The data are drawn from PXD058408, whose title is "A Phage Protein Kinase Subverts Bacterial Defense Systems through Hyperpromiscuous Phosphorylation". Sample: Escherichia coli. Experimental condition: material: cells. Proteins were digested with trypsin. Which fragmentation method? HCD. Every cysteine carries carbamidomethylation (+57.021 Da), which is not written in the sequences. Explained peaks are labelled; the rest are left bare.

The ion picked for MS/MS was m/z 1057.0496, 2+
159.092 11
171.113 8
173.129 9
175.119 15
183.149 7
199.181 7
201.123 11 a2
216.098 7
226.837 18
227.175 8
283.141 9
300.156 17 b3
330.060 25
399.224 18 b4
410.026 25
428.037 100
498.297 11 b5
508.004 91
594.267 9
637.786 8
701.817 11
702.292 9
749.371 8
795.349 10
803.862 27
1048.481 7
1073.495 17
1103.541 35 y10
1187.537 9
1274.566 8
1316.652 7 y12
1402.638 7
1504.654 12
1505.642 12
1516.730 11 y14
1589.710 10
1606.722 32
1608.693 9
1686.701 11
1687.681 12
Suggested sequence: DIAVVVAENVPAADILSECK, 90%
Mods: only the fixed ones
Monoisotopic mass: 2112.0773 Da
Explained intensity: 16%
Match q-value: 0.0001
Protein match: Phenylalanine--tRNA ligase beta subunit (pheT, Q8XE32)
Observed mass: 2112.085 Da